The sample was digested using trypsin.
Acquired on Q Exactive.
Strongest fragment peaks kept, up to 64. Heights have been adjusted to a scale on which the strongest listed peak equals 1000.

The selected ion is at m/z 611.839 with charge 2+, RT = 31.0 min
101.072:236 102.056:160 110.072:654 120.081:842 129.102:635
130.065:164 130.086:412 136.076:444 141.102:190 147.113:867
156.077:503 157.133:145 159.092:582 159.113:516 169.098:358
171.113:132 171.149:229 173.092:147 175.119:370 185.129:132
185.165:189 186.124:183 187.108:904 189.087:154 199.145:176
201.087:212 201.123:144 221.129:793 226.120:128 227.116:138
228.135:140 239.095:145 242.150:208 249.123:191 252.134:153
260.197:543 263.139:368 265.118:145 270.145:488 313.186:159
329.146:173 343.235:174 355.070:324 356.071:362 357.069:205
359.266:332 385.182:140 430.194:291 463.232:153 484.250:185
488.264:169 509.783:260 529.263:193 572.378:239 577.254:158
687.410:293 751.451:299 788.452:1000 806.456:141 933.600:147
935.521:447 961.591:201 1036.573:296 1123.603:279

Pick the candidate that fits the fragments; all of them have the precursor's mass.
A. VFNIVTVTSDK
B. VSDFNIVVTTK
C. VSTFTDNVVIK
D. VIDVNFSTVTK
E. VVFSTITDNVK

C, that is, VSTFTDNVVIK.

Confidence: firm, 99%
Assigned peaks: 147.113 = y1 | 260.197 = y2 | 359.266 = y3 | 572.378 = y5 | 687.410 = y6 | 788.452 = y7 | 935.521 = y8 | 1036.573 = y9 | 1123.603 = y10 | 187.108 = b2 | 129.102 = y1-H2O | 130.086 = y1-NH3 | 509.783 = y9-H2O²⁺ | 169.098 = b2-H2O | 270.145 = b3-H2O | 159.113 = a2 | 171.149 = VV-CO internal | 189.087 = ST internal | 199.145 = VV internal | 221.129 = TF-CO internal | 249.123 = TF internal | 313.186 = NVV internal | 329.146 = DNV internal | 430.194 = TDNV internal | 120.081 = imm(F)